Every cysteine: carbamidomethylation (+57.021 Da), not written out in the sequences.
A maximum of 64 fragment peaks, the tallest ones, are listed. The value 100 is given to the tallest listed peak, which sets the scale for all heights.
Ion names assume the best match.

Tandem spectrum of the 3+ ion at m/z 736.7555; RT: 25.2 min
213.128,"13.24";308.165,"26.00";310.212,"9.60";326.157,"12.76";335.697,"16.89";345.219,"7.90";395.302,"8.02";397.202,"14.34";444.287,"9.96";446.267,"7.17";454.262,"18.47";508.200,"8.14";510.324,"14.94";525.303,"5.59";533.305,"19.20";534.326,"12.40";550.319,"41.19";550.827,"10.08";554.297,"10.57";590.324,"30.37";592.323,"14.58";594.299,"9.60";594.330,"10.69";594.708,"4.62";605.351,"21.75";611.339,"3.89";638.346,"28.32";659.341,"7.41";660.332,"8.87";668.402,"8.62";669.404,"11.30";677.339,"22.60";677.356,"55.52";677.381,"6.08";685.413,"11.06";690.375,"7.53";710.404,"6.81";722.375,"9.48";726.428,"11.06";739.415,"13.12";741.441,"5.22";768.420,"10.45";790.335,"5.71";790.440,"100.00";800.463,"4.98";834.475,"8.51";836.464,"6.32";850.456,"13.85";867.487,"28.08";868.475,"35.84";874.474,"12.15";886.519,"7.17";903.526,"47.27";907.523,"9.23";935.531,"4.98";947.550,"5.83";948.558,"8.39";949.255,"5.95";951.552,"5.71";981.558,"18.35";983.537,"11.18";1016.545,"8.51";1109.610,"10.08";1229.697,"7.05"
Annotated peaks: 345.219: y3, 446.267: y4, 533.305: y5, 590.324: y6, 677.356: y7, 790.440: y8, 903.526: y9, 550.319: y11++, 668.402: b7, 868.475: b9, 981.558: b10, 1109.610: b11, 659.341: y7-H2O, 660.332: y7-NH3, 605.351: y12-H2O++, 726.428: y14-H2O++, 454.262: b5-H2O, 850.456: b9-H2O, 310.212: int(PVL), 510.324: int(PVLLS), 638.346: int(PVAELQ)
Best match: TGVLTPVAELQPVLLSGSTVAR 99%
Precursor mass error: -3.6 ppm; Bonds covered: 11 of 21; Protein: DNA ligase (ligA, B2UL69); Species: Akkermansia muciniphila; Neutral mass: 2207.245 Da; Order not fixed by the main ion series: T1-V7, A8-E9, P12-V13, V20-R22

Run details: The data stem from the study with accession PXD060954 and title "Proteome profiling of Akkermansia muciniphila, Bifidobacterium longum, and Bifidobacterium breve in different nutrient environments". Sample source (organism): Akkermansia muciniphila ATCC BAA-835. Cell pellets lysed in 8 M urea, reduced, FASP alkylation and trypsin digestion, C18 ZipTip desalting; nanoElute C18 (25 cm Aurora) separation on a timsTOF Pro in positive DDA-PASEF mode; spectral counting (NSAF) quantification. Recorded for this sample: strain: ATCC BAA-835; treatment: monoculture; medium: BHI base medium; material: cell pellet; time: 24 h. Cleaved with trypsin. The instrument in this experiment was timsTOF Pro.